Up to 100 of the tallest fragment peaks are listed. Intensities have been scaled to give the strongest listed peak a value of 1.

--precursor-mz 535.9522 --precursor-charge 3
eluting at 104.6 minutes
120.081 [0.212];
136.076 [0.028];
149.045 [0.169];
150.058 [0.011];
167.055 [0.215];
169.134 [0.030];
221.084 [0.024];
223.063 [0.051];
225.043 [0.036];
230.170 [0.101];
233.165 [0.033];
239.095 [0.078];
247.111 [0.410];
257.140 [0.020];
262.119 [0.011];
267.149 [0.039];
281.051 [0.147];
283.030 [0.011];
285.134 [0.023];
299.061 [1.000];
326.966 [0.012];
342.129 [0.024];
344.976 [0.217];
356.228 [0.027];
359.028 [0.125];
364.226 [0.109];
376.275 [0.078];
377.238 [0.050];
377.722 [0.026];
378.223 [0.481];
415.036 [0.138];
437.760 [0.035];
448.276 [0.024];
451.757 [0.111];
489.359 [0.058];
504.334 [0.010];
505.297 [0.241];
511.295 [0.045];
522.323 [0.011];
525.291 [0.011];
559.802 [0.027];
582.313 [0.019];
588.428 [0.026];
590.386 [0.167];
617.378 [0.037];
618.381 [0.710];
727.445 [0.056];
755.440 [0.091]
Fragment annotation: y(1) 150.058, y(2) 247.111, b(1) 377.238, b(2) 448.276, b(3) 505.297, b(4) 618.381, b(5) 755.440, b(5)^2+ 378.223, b(6)^2+ 451.757, b(7)^2+ 525.291, b(8)^2+ 582.313, a(4) 590.386, a(5) 727.445, int(HF-CO) 257.140, int(FN) 262.119, int(HF) 285.134, imm. F 120.081, tag ion 230.170
What it could be:
- [+229.1629]-FAGLHFFNPVPM (0.99)
Formula: C76[13C]4H113N16[15N]O16S
Precursor error: -1.8 ppm
Cleavages seen: 10 of 11
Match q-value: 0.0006
Observed mass: 1604.835 Da
Cleavage: one end was not made by the enzyme
Order taken from the database: P9-V10

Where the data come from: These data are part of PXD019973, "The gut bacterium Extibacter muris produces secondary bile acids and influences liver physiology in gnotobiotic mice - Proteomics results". The sample was prepared from Mus musculus. Sample conditions: material: liver. Enzymatic digestion was performed using trypsin. Spectra were acquired on Q Exactive HF.